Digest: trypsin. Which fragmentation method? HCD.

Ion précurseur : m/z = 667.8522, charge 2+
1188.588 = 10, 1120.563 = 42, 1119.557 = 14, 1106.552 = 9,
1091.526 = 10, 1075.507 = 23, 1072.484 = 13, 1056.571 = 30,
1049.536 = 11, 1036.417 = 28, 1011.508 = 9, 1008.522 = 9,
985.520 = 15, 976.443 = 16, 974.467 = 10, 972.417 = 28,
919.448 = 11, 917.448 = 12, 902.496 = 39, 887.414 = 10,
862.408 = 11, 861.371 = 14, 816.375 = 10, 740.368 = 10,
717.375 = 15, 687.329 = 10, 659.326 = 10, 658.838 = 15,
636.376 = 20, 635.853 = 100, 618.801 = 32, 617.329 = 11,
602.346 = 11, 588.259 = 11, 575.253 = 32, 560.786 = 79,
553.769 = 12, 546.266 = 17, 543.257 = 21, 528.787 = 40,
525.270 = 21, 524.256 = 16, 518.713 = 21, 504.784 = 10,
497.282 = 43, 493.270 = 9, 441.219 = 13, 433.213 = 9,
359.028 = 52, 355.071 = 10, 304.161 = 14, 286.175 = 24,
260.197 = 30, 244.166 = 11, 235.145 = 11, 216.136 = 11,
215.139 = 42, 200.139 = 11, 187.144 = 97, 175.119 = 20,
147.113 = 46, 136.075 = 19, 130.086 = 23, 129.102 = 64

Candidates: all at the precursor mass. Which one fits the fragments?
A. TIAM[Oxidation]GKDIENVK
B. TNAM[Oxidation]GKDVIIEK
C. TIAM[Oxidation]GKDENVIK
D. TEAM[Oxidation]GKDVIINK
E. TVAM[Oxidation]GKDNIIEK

Answer: C
b and y ions matched in the spectrum: 13 for A, 3 for B, 17 for C, 3 for D and 3 for E.

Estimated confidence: 99%
Assigned peaks: y1-18 at 129.102, y1-17 at 130.086, y1 at 147.113, a2 at 187.144, b2 at 215.139, y2 at 260.197, b3 at 286.175, b4 at 433.213, y9-64(2+) at 493.270, y9(2+) at 525.270, y10-64(2+) at 528.787, y10(2+) at 560.786, y5 at 602.346, y11(2+) at 617.329, precursor-64(2+) at 635.853, precursor-18(2+) at 658.838, y6 at 717.375, b8 at 862.408, y8 at 902.496, b9 at 976.443, b10-64 at 1011.508, y9 at 1049.536, y10-64 at 1056.571, b10 at 1075.507, y10 at 1120.563, b11 at 1188.588